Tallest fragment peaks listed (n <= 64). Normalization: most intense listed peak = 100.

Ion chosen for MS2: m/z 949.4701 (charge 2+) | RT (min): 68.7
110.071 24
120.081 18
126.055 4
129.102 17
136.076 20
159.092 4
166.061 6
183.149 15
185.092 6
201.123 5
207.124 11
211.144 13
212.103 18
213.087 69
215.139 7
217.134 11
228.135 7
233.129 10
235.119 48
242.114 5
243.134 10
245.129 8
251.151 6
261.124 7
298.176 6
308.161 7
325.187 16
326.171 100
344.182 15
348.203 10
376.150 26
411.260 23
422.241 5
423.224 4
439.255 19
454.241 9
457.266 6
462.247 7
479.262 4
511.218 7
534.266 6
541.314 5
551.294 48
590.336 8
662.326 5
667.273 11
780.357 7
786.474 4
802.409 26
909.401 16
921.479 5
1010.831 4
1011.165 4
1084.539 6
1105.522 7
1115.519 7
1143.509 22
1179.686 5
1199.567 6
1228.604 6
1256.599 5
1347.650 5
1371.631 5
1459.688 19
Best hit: LPDLPYDYGALEPHINA (confidence 99%)
Modifications: none; Elemental formula: C88H128N20O27; Theoretical neutral mass: 1896.9258 Da; Explained intensity: 47%; Cleavages seen: 9 of 16; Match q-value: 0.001; Source protein: Superoxide dismutase [Mn], mitochondrial (SOD2, P04179); Taxon: Homo sapiens; Order taken from the database: L1-P2, P5-Y6, G9-A10, L11-E12, H14-A17
Matched peaks: 110.071 H immonium; 136.076 Y immonium; 183.149 a2; 211.144 b2; 298.176 a3; 308.161 b3-H2O; 326.171 b3; 348.203 int. PHI; 376.150 int. PYD; 411.260 a4; 423.224 int. PDLP; 439.255 b4; 454.241 y4; 462.247 int. PHIN; 534.266 y5-NH3; 551.294 y5; 662.326 y6-H2O; 667.273 int. PYDYGA; 921.479 y9; 1084.539 y10; 1105.522 b10; 1199.567 y11; 1347.650 b12; 1459.688 y13

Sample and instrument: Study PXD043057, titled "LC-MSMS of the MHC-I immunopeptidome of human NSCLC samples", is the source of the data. organism=Homo sapiens. No enzymatic digestion preceded the measurement of these peptides. The spectra were recorded on orbitrap.